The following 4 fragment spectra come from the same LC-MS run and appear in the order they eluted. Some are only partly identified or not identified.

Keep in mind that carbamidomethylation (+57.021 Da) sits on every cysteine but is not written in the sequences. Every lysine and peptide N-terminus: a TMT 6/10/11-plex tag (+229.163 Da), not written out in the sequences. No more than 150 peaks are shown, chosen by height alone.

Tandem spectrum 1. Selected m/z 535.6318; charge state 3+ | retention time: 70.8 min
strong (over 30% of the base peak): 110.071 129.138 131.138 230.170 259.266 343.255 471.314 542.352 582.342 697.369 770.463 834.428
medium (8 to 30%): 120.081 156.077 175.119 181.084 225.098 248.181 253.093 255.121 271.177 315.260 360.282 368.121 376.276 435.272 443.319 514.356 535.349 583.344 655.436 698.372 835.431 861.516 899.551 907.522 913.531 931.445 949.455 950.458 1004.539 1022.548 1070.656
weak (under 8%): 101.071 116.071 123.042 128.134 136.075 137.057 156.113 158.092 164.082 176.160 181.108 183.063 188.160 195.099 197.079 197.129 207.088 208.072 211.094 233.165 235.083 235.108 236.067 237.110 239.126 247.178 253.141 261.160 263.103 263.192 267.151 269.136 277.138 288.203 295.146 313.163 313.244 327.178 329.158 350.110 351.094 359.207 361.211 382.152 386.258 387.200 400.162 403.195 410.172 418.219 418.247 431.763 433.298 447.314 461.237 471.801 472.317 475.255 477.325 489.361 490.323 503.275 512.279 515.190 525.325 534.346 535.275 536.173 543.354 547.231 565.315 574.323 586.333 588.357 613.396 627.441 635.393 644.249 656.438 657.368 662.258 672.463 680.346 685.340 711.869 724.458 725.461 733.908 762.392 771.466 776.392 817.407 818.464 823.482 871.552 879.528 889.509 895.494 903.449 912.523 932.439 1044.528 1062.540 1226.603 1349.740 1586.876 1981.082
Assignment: IQAIDHDFFLR at M+1
Match probability: 35%
Next best: LQAIDHDFFIR at M+1 - 30%; IQAIDHDFFIR at M+1 - 30%
The sequence fits with Ile and with Leu.
Annotated peaks for the first candidate: 471.314 is b2 | 542.352 is b3 | 697.369 is y5 | 582.342 is y4 | 834.428 is y6 | 110.071 is imm H | 230.170 is cleaved tag | 129.138 is tag reporter | 343.255 is b1 | 131.138 is tag reporter | 770.463 is b5 | 514.356 is a3 | 175.119 is y1 | 949.455 is y7 | 655.436 is b4 | 120.081 is imm F | 315.260 is a1 | 225.098 is internal DH-CO | 698.372 is y5 13C | 583.344 is y4 13C | 253.093 is internal DH | 950.458 is y7 13C | 435.272 is y3 | 1004.539 is b7-H2O | 907.522 is b6 | 835.431 is y6 13C | 1022.548 is b7 | 271.177 is y2-NH3 | 368.121 is internal DHD | 443.319 is a2 | 931.445 is y7-H2O | 627.441 is a4 | 263.103 is internal DF | 410.172 is internal DFF | 158.092 is y1-NH3 | 288.203 is y2 | 235.108 is internal DF-CO | 543.354 is b3 13C | 418.247 is y3-NH3 | 879.528 is a6 | 889.509 is b6-H2O | 680.346 is y5-NH3 | 233.165 is internal FL-CO | 472.317 is b2 13C | 295.146 is internal FF | 515.190 is internal DHDF | 565.315 is y4-NH3 | 101.071 is imm Q | 771.466 is b5 13C | 656.438 is b4 13C | 525.325 is b3-NH3 | 261.160 is internal FL | 400.162 is internal HDF | 1062.540 is y8 | 547.231 is internal HDFF | 267.151 is internal FF-CO | 1044.528 is y8-H2O | 128.134 is tag reporter | 817.407 is y6-NH3

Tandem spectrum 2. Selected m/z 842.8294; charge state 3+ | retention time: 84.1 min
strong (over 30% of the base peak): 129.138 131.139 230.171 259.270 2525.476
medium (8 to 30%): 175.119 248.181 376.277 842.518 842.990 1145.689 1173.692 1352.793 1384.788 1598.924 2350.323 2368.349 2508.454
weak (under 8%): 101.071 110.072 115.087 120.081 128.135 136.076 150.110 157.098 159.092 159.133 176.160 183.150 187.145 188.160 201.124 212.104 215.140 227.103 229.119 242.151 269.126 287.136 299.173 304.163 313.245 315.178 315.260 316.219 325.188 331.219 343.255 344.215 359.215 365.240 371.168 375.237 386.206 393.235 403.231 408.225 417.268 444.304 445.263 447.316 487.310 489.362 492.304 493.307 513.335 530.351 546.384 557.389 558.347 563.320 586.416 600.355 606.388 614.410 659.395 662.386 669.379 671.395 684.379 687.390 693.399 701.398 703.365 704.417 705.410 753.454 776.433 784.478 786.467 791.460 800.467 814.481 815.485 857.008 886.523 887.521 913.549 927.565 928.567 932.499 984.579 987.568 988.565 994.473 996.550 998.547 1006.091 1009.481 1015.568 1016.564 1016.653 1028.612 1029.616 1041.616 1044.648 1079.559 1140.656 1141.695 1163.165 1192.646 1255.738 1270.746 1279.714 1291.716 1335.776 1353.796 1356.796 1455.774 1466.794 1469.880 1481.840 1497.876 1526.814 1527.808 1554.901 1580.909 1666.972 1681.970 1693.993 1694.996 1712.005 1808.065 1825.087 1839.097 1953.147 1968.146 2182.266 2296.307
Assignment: NTLEKEPNLTLLQGIVER at M+1
Match probability: 99%
Next best: none
Elemental formula: C106[13C]8H195N27[15N]2O34 | Explained intensity: 50% | Residues the ladder does not order: G14-I15
Annotated peaks: 131.139 is tag reporter | 129.138 is tag reporter | 2525.476 is precursor | 230.171 is cleaved tag | 1352.793 is y12 | 1173.692 is b6 | 1145.689 is a6 | 1384.788 is b8 | 1598.924 is b10 | 175.119 is y1 | 687.390 is b4 | 1712.005 is b11 | 1580.909 is b10-H2O | 1028.612 is y9 | 1497.876 is b9 | 814.481 is y7 | 1044.648 is b5 | 1469.880 is a9 | 927.565 is y8 | 445.263 is b2 | 344.215 is b1 | 701.398 is y6 | 1141.695 is y10 | 558.347 is b3 | 1839.097 is y14 | 1353.796 is y12 13C | 1356.796 is a8 | 1825.087 is b12 | 1694.996 is b11-H2O 13C | 2182.266 is y17 | 1481.840 is y13 | 1016.653 is a5 | 299.173 is internal LQG | 1953.147 is b13 | 1693.993 is b11-H2O | 1255.738 is y11 | 316.219 is a1 | 417.268 is a2 | 530.351 is a3 | 1270.746 is b7 | 984.579 is y15(2+) | 1808.065 is b12-NH3 | 1335.776 is y12-NH3 | 325.188 is internal PNL | 669.379 is b4-H2O | 1968.146 is y15 | 287.136 is y2-NH3 | 403.231 is y3 | 659.395 is a4 | 304.163 is y2 | 101.071 is imm Q | 386.206 is y3-NH3 | 815.485 is y7 13C | 128.135 is tag reporter | 928.567 is y8 13C | 1029.616 is y9 13C

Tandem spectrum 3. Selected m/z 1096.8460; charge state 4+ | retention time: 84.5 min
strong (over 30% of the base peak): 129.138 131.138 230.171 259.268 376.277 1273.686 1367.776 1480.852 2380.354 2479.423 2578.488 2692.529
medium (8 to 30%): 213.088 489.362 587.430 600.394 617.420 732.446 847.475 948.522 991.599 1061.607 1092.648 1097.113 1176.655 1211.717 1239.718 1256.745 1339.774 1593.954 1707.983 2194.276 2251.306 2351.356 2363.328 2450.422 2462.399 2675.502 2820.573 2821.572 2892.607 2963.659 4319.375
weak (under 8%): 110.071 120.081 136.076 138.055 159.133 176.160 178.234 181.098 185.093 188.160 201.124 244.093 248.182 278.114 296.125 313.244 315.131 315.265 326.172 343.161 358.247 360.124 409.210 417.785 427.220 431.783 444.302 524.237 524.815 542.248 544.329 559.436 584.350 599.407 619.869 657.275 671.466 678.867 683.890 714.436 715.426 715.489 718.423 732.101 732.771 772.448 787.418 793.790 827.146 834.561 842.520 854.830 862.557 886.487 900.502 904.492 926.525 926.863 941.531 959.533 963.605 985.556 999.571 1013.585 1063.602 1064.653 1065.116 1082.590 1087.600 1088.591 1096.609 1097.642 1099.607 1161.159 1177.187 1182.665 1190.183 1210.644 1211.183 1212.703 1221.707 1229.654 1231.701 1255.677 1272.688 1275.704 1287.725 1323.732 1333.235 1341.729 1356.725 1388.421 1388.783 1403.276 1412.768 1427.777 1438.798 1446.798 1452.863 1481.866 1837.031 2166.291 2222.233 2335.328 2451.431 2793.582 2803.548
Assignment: KQFETFQILNEKGEVVNEAAM(+15.99)PDLTDDQLK at M+1
Match probability: 99%
Next best: none
Elemental formula: C183[13C]16H320N42[15N]4O61S | Explained intensity: 74% | Residues the ladder does not order: E18-A19, P22-D23
Annotated peaks: 1367.776 is b7 | 2380.354 is b14 | 2479.423 is b15 | 1273.686 is y9 | 129.138 is tag reporter | 1480.852 is b8 | 2692.529 is b17 | 131.138 is tag reporter | 376.277 is y1 | 2578.488 is b16 | 230.171 is cleaved tag | 948.522 is y6 | 1339.774 is a7 | 991.599 is b4 | 617.420 is y3 | 732.446 is y4 | 847.475 is y5 | 1239.718 is b6 | 1092.648 is b5 | 489.362 is y2 | 213.088 is internal PD | 1593.954 is b9 | 1061.607 is y7 | 2251.306 is b13 | 2892.607 is b19 | 2194.276 is b12 | 2462.399 is b15-NH3 | 1211.717 is a6 | 1707.983 is b10 | 600.394 is y3-NH3 | 2363.328 is b14-NH3 | 2963.659 is b20 | 2675.502 is b17-NH3 | 587.430 is b1 | 963.605 is a4 | 2166.291 is a12 | 2451.431 is a15 | 2803.548 is b18-H2O | 1255.677 is y9-H2O | 1837.031 is b11 | 244.093 is internal NE | 326.172 is internal PDL | 1064.653 is a5 | 715.489 is b2 | 315.131 is internal NEA | 185.093 is internal PD-CO | 1221.707 is b6-H2O | 542.248 is internal PDLTD | 732.101 is b12(3+) | 1452.863 is a8 | 827.146 is b15(3+) | 431.783 is b3(2+) | 862.557 is b3 | 559.436 is a1 | 657.275 is internal PDLTDD | 544.329 is internal EKG | 1356.725 is y10-CH4SO | 834.561 is a3 | 343.161 is internal VNE | 427.220 is internal PDLT | 358.247 is b2(2+) | 360.124 is internal M(+15.99)PD | 714.436 is y4-H2O | 715.426 is y4-NH3 | 1231.701 is b15-NH3(2+) | 120.081 is imm F | 1481.866 is b8 13C | 599.407 is y3-H2O

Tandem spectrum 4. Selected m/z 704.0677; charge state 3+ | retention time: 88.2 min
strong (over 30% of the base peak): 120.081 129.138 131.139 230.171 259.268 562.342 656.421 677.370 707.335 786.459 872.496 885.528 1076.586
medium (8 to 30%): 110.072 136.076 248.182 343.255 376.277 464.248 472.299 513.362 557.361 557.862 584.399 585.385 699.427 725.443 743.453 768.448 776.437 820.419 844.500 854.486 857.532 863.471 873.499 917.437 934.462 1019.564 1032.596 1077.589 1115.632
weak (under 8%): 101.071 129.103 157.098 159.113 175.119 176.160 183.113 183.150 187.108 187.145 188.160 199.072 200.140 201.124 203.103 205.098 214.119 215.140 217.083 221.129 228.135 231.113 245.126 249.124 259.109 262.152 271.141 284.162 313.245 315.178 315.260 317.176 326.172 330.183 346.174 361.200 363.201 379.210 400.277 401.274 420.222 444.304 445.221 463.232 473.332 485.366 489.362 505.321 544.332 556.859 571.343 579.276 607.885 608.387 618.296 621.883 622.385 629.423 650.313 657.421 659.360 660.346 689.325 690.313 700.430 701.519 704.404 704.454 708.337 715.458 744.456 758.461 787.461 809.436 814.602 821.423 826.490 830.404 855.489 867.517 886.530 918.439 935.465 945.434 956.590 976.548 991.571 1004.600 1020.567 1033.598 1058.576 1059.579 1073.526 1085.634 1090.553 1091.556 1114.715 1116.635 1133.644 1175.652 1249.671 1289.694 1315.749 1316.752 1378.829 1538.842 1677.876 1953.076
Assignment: IGIADSVFTISVN(+0.98)GEK at M+1
Match probability: 90%
Next best: none
Elemental formula: C89[13C]8H159N19[15N]2O30 | Explained intensity: 42% | Residues the ladder does not order: none
Annotated peaks: 120.081 is imm F | 677.370 is y4 | 129.138 is tag reporter | 230.171 is cleaved tag | 131.139 is tag reporter | 885.528 is b7 | 786.459 is b6 | 562.342 is y3 | 376.277 is y1 | 699.427 is b5 | 863.471 is y6 | 768.448 is b6-H2O | 1115.632 is b9-H2O | 513.362 is b3 | 1032.596 is b8 | 343.255 is b1 | 584.399 is b4 | 776.437 is y5 | 857.532 is a7 | 505.321 is y2 | 867.517 is b7-H2O | 1133.644 is b9 | 315.260 is a1 | 400.277 is b2 | 660.346 is y4-NH3 | 1004.600 is a8 | 886.530 is b7 13C | 1116.635 is b9-H2O 13C | 1315.749 is b11-H2O | 544.332 is y3-H2O | 485.366 is a3 | 1033.598 is b8 13C | 976.548 is y7 | 330.183 is y4-H2O(2+) | 787.461 is b6 13C | 659.360 is y4-H2O | 700.430 is b5 13C | 758.461 is a6 | 1316.752 is b11-H2O 13C

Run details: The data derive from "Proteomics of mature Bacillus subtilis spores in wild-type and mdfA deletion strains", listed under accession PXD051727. The sample was taken from Bacillus subtilis PY79. Experimental condition: strain: PY79; material: mature spores; extract: high pH reversed-phase peptide fraction; fraction: 5. For digestion, trypsin was used. Instrument: Orbitrap Fusion.